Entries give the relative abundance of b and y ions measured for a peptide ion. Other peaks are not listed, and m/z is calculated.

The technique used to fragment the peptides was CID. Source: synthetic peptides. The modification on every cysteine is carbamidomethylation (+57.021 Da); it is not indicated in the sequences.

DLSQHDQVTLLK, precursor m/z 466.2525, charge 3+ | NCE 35
* 147.113/1 = y1
* 187.144/1 = y3²⁺
* 229.118/8 = b2
* 237.668/1 = y4²⁺
* 260.197/1 = y2
* 287.202/1 = y5²⁺
* 291.138/1 = b5²⁺
* 316.150/1 = b3
* 348.651/1 = b6²⁺
* 351.231/1 = y6²⁺
* 373.281/1 = y3
* 408.745/1 = y7²⁺
* 412.680/1 = b7²⁺
* 444.209/1 = b4
* 474.329/3 = y4
* 477.274/3 = y8²⁺
* 512.738/1 = b9²⁺
* 541.304/2 = y9²⁺
* 569.280/1 = b10²⁺
* 573.397/2 = y5
* 581.268/1 = b5
* 584.820/100 = y10²⁺
* 625.822/1 = b11²⁺
* 641.362/1 = y11²⁺
* 696.295/1 = b6
* 701.456/1 = y6
* 816.483/1 = y7
* 824.353/1 = b7
* 923.422/1 = b8
* 953.541/1 = y8
* 1024.469/1 = b9
* 1137.553/1 = b10

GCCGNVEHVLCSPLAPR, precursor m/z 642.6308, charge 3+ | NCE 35
* 218.059/5 = b2
* 272.172/4 = y2
* 277.176/5 = y5²⁺
* 320.692/2 = y6²⁺
* 343.209/5 = y3
* 378.090/4 = b3
* 400.708/5 = y7²⁺
* 435.112/2 = b4
* 456.293/5 = y4
* 457.250/3 = y8²⁺
* 457.666/3 = b8²⁺
* 507.200/4 = b9²⁺
* 549.154/1 = b5
* 553.346/27 = y5
* 563.742/19 = b10²⁺
* 575.313/4 = y10²⁺
* 639.835/1 = y11²⁺
* 640.378/1 = y6
* 648.223/1 = b6
* 687.273/14 = b12²⁺
* 689.369/8 = y12²⁺
* 735.800/1 = b13²⁺
* 746.390/6 = y13²⁺
* 774.901/41 = y14²⁺
* 777.265/1 = b7
* 792.342/3 = b14²⁺
* 800.408/26 = y7
* 827.860/5 = b15²⁺
* 854.917/100 = y15²⁺
* 876.387/2 = b16²⁺
* 913.492/5 = y8
* 914.324/4 = b8
* 934.932/1 = y16²⁺
* 1012.561/2 = y9
* 1013.393/3 = b9
* 1126.477/3 = b10
* 1149.620/1 = y10
* 1278.662/1 = y11
* 1286.507/1 = b11
* 1373.540/1 = b12

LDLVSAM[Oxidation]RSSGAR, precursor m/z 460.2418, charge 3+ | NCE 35
* 175.119/1 = y1
* 229.118/18 = b2
* 246.156/1 = y2
* 303.178/2 = y3
* 317.175/2 = y6²⁺
* 342.202/13 = b3
* 390.210/4 = y4
* 390.693/4 = y7²⁺
* 426.211/9 = y8²⁺
* 441.271/19 = b4
* 451.742/6 = b8²⁺
* 469.727/100 = y9²⁺
* 477.242/1 = y5
* 495.258/2 = b9²⁺
* 519.261/63 = y10²⁺
* 528.303/2 = b5
* 538.774/2 = b10²⁺
* 575.803/73 = y11²⁺
* 599.340/1 = b6
* 602.803/1 = b12²⁺
* 633.317/22 = y12²⁺
* 633.343/22 = y6
* 746.375/1 = b7
* 851.415/1 = y8
* 989.508/1 = b9

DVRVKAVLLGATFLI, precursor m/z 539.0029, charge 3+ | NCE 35
* 215.103/1 = b2
* 235.640/1 = b4²⁺
* 245.186/2 = y2
* 371.204/1 = b3
* 384.740/1 = b7²⁺
* 392.254/1 = y3
* 441.282/1 = b8²⁺
* 470.272/1 = b4
* 493.302/1 = y4
* 497.824/1 = b9²⁺
* 526.335/1 = b10²⁺
* 561.853/1 = b11²⁺
* 564.339/1 = y5
* 573.368/1 = y11²⁺
* 598.367/1 = b5
* 612.377/3 = b12²⁺
* 621.361/1 = y6
* 669.404/1 = b6
* 685.911/29 = b13²⁺
* 700.953/1 = y13²⁺
* 734.445/1 = y7
* 742.453/100 = b14²⁺
* 768.473/1 = b7
* 847.529/1 = y8
* 881.557/1 = b8
* 946.597/1 = y9
* 994.641/1 = b9
* 1017.634/1 = y10
* 1051.662/1 = b10
* 1370.815/1 = b13

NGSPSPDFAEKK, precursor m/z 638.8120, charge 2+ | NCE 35
* 172.072/1 = b2
* 259.104/11 = b3
* 275.208/6 = y2
* 356.156/1 = b4
* 369.195/1 = y6²⁺
* 404.250/1 = y3
* 417.721/5 = y7²⁺
* 443.188/2 = b5
* 461.237/3 = y8²⁺
* 475.287/4 = y4
* 509.764/70 = y9²⁺
* 540.241/1 = b6
* 553.280/28 = y10²⁺
* 565.759/2 = b11²⁺
* 581.791/11 = y11²⁺
* 622.356/21 = y5
* 655.268/5 = b7
* 737.383/1 = y6
* 802.337/1 = b8
* 834.436/23 = y7
* 873.374/2 = b9
* 921.468/7 = y8
* 1002.416/4 = b10
* 1018.520/100 = y9
* 1105.552/2 = y10
* 1130.511/3 = b11
* 1162.574/1 = y11

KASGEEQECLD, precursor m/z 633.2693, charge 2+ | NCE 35
* 200.139/1 = b2
* 247.129/10 = y2
* 287.171/1 = b3
* 344.193/1 = b4
* 407.159/13 = y3
* 430.193/1 = b8²⁺
* 473.235/12 = b5
* 510.209/14 = b9²⁺
* 536.202/8 = y4
* 566.751/100 = b10²⁺
* 602.278/14 = b6
* 664.261/6 = y5
* 730.337/15 = b7
* 793.303/5 = y6
* 859.379/23 = b8
* 922.346/1 = y7
* 979.367/3 = y8
* 1019.410/32 = b9
* 1066.399/5 = y9
* 1132.494/2 = b10
* 1137.436/1 = y10

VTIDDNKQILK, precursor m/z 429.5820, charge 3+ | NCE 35
* 147.113/6 = y1
* 187.144/1 = y3²⁺
* 201.123/23 = b2
* 251.173/1 = y4²⁺
* 260.197/4 = y2
* 314.207/1 = b3
* 315.221/1 = y5²⁺
* 372.242/43 = y6²⁺
* 373.281/6 = y3
* 393.703/3 = b7²⁺
* 429.756/1 = y7²⁺
* 457.733/2 = b8²⁺
* 487.269/22 = y8²⁺
* 501.340/3 = y4
* 514.275/1 = b9²⁺
* 543.811/100 = y9²⁺
* 544.261/73 = b5
* 594.335/46 = y10²⁺
* 629.434/1 = y5
* 658.304/3 = b6
* 743.477/3 = y6
* 858.504/1 = y7
* 973.531/1 = y8

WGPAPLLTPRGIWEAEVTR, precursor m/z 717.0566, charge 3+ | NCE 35
* 244.108/2 = b2
* 276.167/1 = y2
* 288.161/1 = y5²⁺
* 341.161/2 = b3
* 352.682/1 = y6²⁺
* 375.235/1 = y3
* 412.198/6 = b4
* 445.722/1 = y7²⁺
* 502.264/1 = y8²⁺
* 504.278/1 = y4
* 509.251/1 = b5
* 530.775/1 = y9²⁺
* 545.314/1 = b10²⁺
* 575.315/2 = y5
* 622.335/2 = b6
* 630.367/2 = b12²⁺
* 657.352/6 = y11²⁺
* 704.357/1 = y6
* 707.875/4 = y12²⁺
* 723.406/1 = b13²⁺
* 735.419/1 = b7
* 764.418/8 = y13²⁺
* 787.928/1 = b14²⁺
* 820.960/4 = y14²⁺
* 823.446/1 = b15²⁺
* 836.466/1 = b8
* 869.486/100 = y15²⁺
* 887.967/1 = b16²⁺
* 890.437/1 = y7
* 905.005/13 = y16²⁺
* 933.519/1 = b9
* 937.502/1 = b17²⁺
* 953.531/41 = y17²⁺
* 982.042/23 = y18²⁺
* 988.025/1 = b18²⁺
* 1003.521/1 = y8
* 1060.542/1 = y9
* 1089.620/1 = b10
* 1146.642/1 = b11
* 1216.643/1 = y10
* 1259.726/1 = b12
* 1445.805/1 = b13

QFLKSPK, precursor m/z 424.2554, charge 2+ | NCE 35
* 147.113/10 = y1
* 230.150/7 = y4²⁺
* 244.166/24 = y2
* 259.160/9 = b4²⁺
* 276.134/30 = b2
* 286.692/9 = y5²⁺
* 331.198/75 = y3
* 351.203/8 = b6²⁺
* 360.226/16 = y6²⁺
* 389.218/29 = b3
* 459.293/58 = y4
* 517.313/9 = b4
* 572.377/100 = y5
* 604.345/5 = b5
* 701.398/29 = b6
* 719.445/22 = y6

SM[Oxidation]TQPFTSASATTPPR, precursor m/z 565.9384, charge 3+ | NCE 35
* 175.119/3 = y1
* 185.116/5 = y3²⁺
* 235.075/17 = b2
* 272.172/5 = y2
* 286.164/5 = y5²⁺
* 321.682/1 = y6²⁺
* 336.122/5 = b3
* 365.198/4 = y7²⁺
* 369.224/100 = y3
* 400.717/2 = y8²⁺
* 444.233/3 = y9²⁺
* 464.181/34 = b4
* 470.272/43 = y4
* 494.757/8 = y10²⁺
* 561.234/1 = b5
* 571.320/21 = y5
* 616.817/28 = y12²⁺
* 642.357/19 = y6
* 680.846/4 = y13²⁺
* 708.302/8 = b6
* 729.389/20 = y7
* 731.370/10 = y14²⁺
* 800.426/3 = y8
* 809.350/5 = b7
* 887.458/2 = y9
* 896.382/1 = b8
* 967.419/3 = b9
* 988.506/1 = y10
* 1054.451/1 = b10
* 1125.488/1 = b11
* 1232.627/1 = y12
* 1327.583/1 = b13